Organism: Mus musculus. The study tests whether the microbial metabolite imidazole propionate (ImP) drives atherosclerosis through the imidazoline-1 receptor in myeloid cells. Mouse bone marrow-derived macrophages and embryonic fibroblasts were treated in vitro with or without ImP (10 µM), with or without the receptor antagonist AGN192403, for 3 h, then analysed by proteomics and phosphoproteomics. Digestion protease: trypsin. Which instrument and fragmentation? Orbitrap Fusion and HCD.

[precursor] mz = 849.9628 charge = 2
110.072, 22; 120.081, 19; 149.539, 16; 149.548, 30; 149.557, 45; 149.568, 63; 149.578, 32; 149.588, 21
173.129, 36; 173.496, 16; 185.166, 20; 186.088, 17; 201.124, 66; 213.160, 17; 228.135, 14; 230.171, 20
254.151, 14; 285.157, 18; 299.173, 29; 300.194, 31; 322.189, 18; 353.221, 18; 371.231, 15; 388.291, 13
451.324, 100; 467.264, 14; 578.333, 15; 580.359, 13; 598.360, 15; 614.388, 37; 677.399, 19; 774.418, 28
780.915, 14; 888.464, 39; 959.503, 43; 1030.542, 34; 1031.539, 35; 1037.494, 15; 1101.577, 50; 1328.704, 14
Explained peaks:
451.324	y1 +K(tmtpro)
614.388	y2 +Y
774.418	y3 +C(cam)
888.464	y4 +N
959.503	y5 +A
1030.542	y6 +A
1101.577	y7 +A
1328.704	y9 +NL
201.124	b2 +SL
300.194	b3 +V
371.231	b4 +A
598.360	b6 +NL
353.221	b4-H2O
467.264	b5-H2O
173.129	a2
185.166	internal LV-CO
186.088	internal AN
213.160	internal LV
228.135	internal NL
285.157	internal VAN
299.173	internal ANL
1031.539	y6 13C
Potential peptides:
1) SLVANLAAANC(cam)YK(tmtpro), probability 99%
Theoretical neutral mass: 1697.9095 Da | From protein: Adenosine kinase (Adk, P55264) | Taxon: Mus musculus